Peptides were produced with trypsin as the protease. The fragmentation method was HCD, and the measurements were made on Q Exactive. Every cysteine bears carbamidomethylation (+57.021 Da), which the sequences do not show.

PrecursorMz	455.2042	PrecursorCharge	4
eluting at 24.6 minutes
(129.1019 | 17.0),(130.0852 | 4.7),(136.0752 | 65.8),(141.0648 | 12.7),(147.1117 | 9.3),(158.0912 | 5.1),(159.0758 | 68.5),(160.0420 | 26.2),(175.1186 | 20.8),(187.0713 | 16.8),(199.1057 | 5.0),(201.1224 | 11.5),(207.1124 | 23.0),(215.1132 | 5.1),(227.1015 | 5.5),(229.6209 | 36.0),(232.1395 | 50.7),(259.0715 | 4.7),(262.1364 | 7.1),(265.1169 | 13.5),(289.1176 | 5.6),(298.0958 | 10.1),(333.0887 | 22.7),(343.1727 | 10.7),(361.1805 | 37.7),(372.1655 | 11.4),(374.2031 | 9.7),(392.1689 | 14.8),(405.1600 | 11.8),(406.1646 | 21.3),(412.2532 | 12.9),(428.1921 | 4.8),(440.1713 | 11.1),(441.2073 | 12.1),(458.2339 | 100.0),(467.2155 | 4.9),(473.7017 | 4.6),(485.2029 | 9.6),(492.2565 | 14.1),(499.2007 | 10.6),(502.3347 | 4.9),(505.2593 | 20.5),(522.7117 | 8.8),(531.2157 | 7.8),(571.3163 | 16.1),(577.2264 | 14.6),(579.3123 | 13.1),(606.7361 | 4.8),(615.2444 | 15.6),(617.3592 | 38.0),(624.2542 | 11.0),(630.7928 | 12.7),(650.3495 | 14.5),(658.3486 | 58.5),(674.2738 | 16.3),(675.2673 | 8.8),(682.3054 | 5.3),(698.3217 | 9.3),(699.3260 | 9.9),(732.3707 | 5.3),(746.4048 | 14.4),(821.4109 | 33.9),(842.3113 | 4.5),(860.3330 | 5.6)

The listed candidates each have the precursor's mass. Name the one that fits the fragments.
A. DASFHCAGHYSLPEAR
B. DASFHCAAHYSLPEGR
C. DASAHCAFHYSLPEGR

Answer: B
Matching b and y ions: 4 for A, 14 for B and 12 for C.

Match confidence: secure, 99%
What each peak is: y1 (175.1186), y2 (232.1395), y3 (361.1805), y4 (458.2339), y4^2 (229.6209), y5 (571.3163), y6 (658.3486), y7 (821.4109), y11^2 (630.7928), y12^2 (699.3260), b2 (187.0713), b8 (860.3330), b9^2 (499.2007), b11^2 (624.2542), y1-NH3 (158.0912), y2-NH3 (215.1132), y3-H2O (343.1727), y4-NH3 (441.2073), b8-H2O (842.3113), b11-H2O^2 (615.2444), a2 (159.0758), internal PE-CO (199.1057), internal SL (201.1224), internal PE (227.1015), internal HC (298.0958), internal SFH (372.1655), internal HCAA (440.1713), imm. Y (136.0752)